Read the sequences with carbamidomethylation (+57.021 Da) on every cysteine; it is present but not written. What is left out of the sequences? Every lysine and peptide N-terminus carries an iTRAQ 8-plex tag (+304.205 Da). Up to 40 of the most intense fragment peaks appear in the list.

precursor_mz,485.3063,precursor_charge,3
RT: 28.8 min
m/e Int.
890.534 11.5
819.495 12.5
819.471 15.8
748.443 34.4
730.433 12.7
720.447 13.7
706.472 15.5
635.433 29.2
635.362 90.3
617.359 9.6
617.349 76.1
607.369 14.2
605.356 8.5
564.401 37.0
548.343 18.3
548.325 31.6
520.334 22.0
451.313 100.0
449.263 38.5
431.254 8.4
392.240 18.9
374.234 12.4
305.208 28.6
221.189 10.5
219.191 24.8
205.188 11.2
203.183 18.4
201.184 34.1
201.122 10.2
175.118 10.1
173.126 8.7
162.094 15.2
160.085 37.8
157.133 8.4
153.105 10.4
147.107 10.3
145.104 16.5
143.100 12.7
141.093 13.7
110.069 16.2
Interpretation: SGVSLAALK, probability 0.99
Theoretical neutral mass: 1452.9125 Da | Matched intensity: 58% | Backbone bonds with an ion: 8 of 8
Annotation: 451.31 y1, 635.36 b4, 449.26 b2, 564.40 y2, 748.44 b5, 635.43 y3, 305.21 whole tag, 520.33 a3, 392.24 b1, 548.34 b3, 706.47 y4, 607.37 a4, 720.45 a5, 730.43 b5-H2O, 819.50 b6, 890.53 b7, 201.12 internal SL, 617.36 b4-H2O, 173.13 internal SL-CO, 431.25 b2-H2O

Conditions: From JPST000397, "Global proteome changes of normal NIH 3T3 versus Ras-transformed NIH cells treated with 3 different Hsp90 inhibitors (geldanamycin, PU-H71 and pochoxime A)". The sample is from Mus musculus. Experimental condition: material: cultured fibroblast cells; time: 24 h treatment; medium: DMEM with 10% fetal bovine serum; mixed in run: normal NIH-3T3 and Ras-transformed NIH-3T3 cells treated with vehicle (DMSO), geldanamycin, PU-H71 or pochoxime A. Digested with trypsin. Tandem mass spectra were obtained on TripleTOF 5600.